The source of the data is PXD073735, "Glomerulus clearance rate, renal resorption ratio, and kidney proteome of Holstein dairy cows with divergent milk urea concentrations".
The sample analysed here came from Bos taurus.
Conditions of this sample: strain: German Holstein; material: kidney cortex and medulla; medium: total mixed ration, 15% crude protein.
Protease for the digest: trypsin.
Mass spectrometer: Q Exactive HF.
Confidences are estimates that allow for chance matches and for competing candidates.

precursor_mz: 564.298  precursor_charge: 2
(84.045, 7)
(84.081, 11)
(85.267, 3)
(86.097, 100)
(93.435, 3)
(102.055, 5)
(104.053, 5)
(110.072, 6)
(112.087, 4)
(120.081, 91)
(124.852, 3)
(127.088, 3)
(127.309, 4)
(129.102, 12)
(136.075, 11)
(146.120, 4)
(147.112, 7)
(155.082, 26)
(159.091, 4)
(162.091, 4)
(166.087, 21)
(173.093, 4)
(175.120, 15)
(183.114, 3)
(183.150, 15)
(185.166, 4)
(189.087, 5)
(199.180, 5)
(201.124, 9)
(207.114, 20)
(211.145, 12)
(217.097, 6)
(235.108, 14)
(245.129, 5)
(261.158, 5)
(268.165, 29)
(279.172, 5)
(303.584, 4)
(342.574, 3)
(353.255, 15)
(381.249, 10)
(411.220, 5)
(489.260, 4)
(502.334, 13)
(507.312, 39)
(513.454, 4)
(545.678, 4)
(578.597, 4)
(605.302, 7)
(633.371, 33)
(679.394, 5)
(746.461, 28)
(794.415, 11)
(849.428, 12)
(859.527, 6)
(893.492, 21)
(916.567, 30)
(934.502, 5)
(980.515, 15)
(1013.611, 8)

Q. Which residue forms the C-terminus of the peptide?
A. Phenylalanine (F).

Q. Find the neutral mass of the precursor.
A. Neutral mass: 1126.581 Da; formula: (m/z − 1.00728) × 2.

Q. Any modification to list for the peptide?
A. Nope.

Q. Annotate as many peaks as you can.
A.
y1 +F 166.087
y2 +L 279.172
y5 +RPF 679.394
y6 +D 794.415
y7 +V 893.492
y8 +S 980.515
b2 +FS 235.108
b5 +VDR 605.302
b7 +PF 849.428
y2-H2O 261.158
b2-H2O 217.097
a2 207.114
PF internal 245.129
imm(L/I) 86.097
imm(R-NH3) 112.087
imm(F) 120.081

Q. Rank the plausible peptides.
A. FSVDRPFLF
Conf.: high, 99%
Lower-ranked matches: none

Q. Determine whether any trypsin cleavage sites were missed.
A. None present.

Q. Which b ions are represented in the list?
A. b2, b5 and b7.